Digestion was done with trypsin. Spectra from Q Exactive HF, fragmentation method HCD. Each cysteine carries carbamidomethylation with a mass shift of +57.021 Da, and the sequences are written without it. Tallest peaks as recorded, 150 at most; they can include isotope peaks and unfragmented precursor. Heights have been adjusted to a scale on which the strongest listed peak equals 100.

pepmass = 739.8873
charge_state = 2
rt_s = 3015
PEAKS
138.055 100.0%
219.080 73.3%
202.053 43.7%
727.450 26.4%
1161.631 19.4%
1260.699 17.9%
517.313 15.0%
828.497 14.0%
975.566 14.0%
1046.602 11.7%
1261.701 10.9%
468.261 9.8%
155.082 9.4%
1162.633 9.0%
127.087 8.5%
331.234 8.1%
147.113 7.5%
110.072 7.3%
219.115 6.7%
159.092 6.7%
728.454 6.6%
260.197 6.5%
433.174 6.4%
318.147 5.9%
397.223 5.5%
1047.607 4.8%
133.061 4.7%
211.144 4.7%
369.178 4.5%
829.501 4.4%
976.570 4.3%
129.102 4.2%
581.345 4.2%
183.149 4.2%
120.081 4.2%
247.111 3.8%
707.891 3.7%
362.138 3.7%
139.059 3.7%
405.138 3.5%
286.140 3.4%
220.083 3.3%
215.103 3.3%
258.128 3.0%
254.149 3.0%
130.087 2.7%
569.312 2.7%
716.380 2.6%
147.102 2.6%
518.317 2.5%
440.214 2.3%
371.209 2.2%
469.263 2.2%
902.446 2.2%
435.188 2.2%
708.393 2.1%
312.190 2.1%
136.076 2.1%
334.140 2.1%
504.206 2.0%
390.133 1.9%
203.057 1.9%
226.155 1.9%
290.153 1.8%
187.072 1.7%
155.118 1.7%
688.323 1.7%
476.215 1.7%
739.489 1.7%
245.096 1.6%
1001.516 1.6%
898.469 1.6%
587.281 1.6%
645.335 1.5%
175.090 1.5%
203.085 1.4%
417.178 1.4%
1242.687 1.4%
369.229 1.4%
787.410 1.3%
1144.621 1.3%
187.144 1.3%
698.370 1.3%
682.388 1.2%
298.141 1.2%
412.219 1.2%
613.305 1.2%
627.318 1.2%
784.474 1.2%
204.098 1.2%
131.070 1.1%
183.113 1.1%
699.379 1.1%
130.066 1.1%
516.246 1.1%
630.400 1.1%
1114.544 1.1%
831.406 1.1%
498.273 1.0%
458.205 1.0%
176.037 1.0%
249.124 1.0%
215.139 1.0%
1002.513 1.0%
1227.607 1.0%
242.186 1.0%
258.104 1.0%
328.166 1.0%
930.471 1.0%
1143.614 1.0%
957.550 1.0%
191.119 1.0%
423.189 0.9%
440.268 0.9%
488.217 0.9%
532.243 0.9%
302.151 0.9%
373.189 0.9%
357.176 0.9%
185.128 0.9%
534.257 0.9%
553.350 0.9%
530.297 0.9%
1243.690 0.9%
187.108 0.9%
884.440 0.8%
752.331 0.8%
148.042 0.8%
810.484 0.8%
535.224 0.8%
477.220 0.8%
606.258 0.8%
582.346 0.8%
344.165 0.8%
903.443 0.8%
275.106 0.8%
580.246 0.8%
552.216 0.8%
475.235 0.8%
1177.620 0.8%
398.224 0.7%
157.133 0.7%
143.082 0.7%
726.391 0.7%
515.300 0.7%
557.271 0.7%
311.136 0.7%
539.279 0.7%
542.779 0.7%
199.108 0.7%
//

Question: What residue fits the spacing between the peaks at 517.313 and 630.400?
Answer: The observed gap, 113.087, agrees with the residue mass of leucine or isoleucine (L/I), 113.084.

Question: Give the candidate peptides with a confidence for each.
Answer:
1. AM(+15.99)VDAFTPIWALK (99%)

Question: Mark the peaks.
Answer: [(120.081, "imm(F)"), (129.102, "y1-H2O"), (130.087, "y1-NH3"), (147.113, "y1"), (155.082, "b2-CH4SO"), (157.133, "internal AL-CO"), (159.092, "imm(W)"), (183.149, "internal PI-CO"), (185.128, "internal AL"), (187.072, "internal DA"), (187.108, "internal VD-CO"), (199.108, "internal TP"), (211.144, "internal PI"), (215.103, "internal VD"), (219.080, "b2"), (219.115, "internal M(+15.99)V-CO"), (220.083, "b2 iso1"), (242.186, "y2-H2O"), (247.111, "internal M(+15.99)V"), (249.124, "internal FT"), (254.149, "b3-CH4SO"), (260.197, "y2"), (286.140, "internal VDA"), (290.153, "a3"), (312.190, "internal TPI"), (318.147, "b3"), (331.234, "y3"), (334.140, "internal DAF"), (362.138, "internal M(+15.99)VD"), (369.178, "b4-CH4SO"), (371.209, "internal IWA"), (397.223, "internal PIW"), (398.224, "internal PIW iso1"), (433.174, "b4"), (435.188, "internal DAFT"), (440.214, "b5-CH4SO"), (468.261, "internal PIWA"), (469.263, "internal PIWA iso1"), (498.273, "internal TPIW"), (517.313, "y4"), (518.317, "y4 iso1"), (581.345, "internal PIWAL"), (582.346, "internal PIWAL iso1"), (587.281, "b6-CH4SO"), (630.400, "y5"), (707.891, "p-CH4SO++"), (708.393, "p-CH4SO++ iso1"), (727.450, "y6"), (728.454, "y6 iso1"), (752.331, "b7"), (810.484, "y7-H2O"), (828.497, "y7"), (829.501, "y7 iso1"), (898.469, "b9-CH4SO"), (957.550, "y8-H2O"), (975.566, "y8"), (976.570, "y8 iso1"), (1046.602, "y9"), (1047.607, "y9 iso1"), (1143.614, "y10-H2O"), (1144.621, "y10-H2O iso1"), (1161.631, "y10"), (1162.633, "y10 iso1"), (1242.687, "y11-H2O"), (1243.690, "y11-H2O iso1"), (1260.699, "y11"), (1261.701, "y11 iso1")]

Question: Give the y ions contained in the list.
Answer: y1, y2, y3, y4, y5, y6, y7, y8, y9, y10 and y11.

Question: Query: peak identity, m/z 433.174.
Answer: At m/z 433.174 the ion is b4, which denotes the first 4 residues (AMVD), charge 1+.

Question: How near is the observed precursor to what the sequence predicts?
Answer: The calculated m/z equals 739.8892; accordingly, the error equals -2.6 ppm.

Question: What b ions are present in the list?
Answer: b2, b3, b4 and b7.